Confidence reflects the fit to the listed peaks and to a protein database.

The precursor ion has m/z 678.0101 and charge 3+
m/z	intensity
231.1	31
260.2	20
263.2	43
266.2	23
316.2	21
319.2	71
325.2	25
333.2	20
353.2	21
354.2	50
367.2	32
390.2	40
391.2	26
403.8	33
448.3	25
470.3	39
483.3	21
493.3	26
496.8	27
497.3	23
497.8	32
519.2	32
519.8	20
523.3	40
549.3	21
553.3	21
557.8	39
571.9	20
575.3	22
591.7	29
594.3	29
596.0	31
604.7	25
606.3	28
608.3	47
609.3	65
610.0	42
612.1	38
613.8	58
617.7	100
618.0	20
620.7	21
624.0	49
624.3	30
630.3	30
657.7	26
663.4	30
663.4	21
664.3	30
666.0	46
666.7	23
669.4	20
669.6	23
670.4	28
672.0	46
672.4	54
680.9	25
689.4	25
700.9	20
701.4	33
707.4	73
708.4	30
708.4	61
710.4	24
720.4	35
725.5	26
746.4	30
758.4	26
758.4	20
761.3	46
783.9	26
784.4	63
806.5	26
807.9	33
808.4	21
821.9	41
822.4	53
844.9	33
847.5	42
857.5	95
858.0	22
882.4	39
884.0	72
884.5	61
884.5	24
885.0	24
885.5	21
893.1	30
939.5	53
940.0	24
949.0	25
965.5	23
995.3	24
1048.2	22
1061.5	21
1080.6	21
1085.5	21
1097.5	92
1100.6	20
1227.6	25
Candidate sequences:
  HQSLGALVEGTGHLLEAHY | 0.99
Mods: none | Elemental formula: C90H138N26O28 | Share of listed intensity explained: 35% | Bonds covered: 15 of 18 | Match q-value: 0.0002 | Protein match: Retinol-binding protein 3 (RBP3, P10745) | Neutral mass: 2031.008 Da
Fragment ions: 857.5 = b17^2+, 1097.5 = y10, 707.4 = b7, 884.0 = y17^2+, 319.2 = y2, 613.8 = y11^2+, 672.4 = p-18^3+, 939.5 = y8, 354.2 = b7^2+, 821.9 = b16^2+, 390.2 = y3, 523.3 = b5, 882.4 = y7, 403.8 = b8^2+, 519.2 = y4, 663.4 = y12^2+, 708.4 = b7 13C, 594.3 = b6, 496.8 = b10^2+, 783.9 = y15^2+, 806.5 = b8, 448.3 = b4-18, 325.2 = a3, 689.4 = b7-18, 266.2 = b2, 549.3 = y10^2+, 353.2 = b3, 260.2 = y4^2+, 700.9 = b14^2+

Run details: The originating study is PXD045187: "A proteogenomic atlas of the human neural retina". Taxonomy: Homo sapiens. The protease used was chymotrypsin. Measurements were performed with timsTOF Pro 2 as the instrument. Fragment tolerance: 0.5 m/z.